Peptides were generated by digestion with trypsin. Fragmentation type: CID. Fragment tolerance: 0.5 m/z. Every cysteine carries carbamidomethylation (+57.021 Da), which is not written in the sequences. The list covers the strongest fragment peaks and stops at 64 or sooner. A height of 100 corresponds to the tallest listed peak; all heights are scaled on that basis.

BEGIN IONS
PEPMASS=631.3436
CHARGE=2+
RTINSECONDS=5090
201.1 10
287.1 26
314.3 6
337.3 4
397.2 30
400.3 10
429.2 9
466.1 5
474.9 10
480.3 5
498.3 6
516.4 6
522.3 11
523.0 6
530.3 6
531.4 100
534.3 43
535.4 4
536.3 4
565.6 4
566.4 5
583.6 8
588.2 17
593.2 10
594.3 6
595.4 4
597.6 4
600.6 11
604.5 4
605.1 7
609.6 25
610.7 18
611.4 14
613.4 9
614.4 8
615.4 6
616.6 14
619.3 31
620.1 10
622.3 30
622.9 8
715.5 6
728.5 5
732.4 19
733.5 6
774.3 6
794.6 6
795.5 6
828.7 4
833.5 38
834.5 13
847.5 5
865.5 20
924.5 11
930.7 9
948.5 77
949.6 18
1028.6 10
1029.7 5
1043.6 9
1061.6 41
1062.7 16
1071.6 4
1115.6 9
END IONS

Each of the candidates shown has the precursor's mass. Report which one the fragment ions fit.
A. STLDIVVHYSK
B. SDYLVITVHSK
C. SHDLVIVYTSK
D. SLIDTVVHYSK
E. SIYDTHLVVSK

(D)
Matches (b and y ions) = 10 for A, 4 for B, 5 for C, 17 for D and 6 for E.

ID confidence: 99%
Ion assignments:
  531.4 y9 2+
  948.5 y8
  534.3 y4
  1061.6 y9
  833.5 y7
  622.3 parent-H2O 2+
  397.2 y3
  865.5 b8
  732.4 y6
  949.6 y8 iso1
  588.2 y10 2+
  1062.7 y9 iso1
  611.4 b6-H2O
  834.5 y7 iso1
  201.1 b2
  1028.6 b9
  474.9 y8 2+
  1115.6 b10
  429.2 b4
  1043.6 y9-H2O
  516.4 y4-H2O
  733.5 y6 iso1
  314.3 b3
  530.3 b5
  847.5 b8-H2O
  728.5 b7
  1029.7 b9 iso1
  535.4 y4 iso1